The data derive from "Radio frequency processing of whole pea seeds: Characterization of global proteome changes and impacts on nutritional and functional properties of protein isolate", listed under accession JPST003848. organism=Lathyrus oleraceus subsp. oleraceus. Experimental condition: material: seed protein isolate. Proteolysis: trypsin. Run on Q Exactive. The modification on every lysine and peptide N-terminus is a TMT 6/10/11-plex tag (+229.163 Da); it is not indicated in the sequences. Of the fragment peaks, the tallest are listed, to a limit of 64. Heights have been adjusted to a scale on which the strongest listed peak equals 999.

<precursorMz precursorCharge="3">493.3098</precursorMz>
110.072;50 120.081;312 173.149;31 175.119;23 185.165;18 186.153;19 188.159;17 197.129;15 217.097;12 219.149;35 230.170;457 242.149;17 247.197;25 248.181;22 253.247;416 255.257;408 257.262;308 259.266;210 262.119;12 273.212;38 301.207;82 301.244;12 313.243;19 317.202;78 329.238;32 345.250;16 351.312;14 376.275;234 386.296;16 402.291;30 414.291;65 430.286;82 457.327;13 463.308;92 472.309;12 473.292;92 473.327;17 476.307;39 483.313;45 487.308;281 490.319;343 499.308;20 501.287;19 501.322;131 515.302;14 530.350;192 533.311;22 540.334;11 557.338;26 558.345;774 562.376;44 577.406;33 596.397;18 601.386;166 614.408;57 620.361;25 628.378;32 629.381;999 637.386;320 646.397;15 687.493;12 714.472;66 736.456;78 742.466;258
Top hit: SLGAAIVFNK
Reliability: 0.99
Mods: only the fixed ones
Precursor mass error: +0.4 ppm
Share of listed intensity explained: 65%
Backbone bonds with an ion: 9 of 9
Peak labels: 120.081: imm(F), 230.170: intact tag, 242.149: internal-LGA, 262.119: internal-FN, 317.202: b(1), 376.275: y(1), 402.291: a(2), 430.286: b(2), 472.309: y(2)-H2O, 473.292: y(2)-NH3, 487.308: b(3), 490.319: y(2), 530.350: a(4), 540.334: b(4)-H2O, 558.345: b(4), 601.386: a(5), 620.361: y(3)-NH3, 629.381: b(5), 637.386: y(3), 714.472: a(6), 736.456: y(4), 742.466: b(6)